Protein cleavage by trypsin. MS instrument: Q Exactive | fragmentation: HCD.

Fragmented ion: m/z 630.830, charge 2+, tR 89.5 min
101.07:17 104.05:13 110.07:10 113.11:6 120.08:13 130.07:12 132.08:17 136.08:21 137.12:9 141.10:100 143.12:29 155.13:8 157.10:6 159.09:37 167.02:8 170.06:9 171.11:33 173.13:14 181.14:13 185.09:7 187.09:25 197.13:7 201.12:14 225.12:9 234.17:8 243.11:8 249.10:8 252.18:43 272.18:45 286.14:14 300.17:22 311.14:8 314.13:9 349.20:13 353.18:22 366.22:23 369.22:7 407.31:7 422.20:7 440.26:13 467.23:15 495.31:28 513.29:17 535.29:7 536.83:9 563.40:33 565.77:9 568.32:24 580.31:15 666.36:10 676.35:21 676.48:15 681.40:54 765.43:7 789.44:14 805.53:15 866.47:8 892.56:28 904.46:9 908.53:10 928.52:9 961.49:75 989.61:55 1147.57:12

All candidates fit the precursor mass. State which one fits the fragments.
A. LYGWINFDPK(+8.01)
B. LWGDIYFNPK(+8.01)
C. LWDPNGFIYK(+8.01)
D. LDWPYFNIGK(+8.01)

Answer: B (LWGDIYFNPK(+8.01)). Matching the b and y ions to the spectrum gives 3 for A, 10 for B, 4 for C and 2 for D.

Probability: 99%
Fragment assignments:
y(8): 961.49
a(2): 272.18
y(2): 252.18
W immonium: 159.09
y(3): 366.22
b(2): 300.17
Y immonium: 136.08
y(5): 676.35
y(4): 513.29
y(6): 789.44
int(GDI): 286.14
F immonium: 120.08
y(3)-NH3: 349.20
y(9): 1147.57
y(9)-NH3^2: 565.77
y(7): 904.46
y(1)-H2O: 137.12
y(1): 155.13
y(2)-H2O: 234.17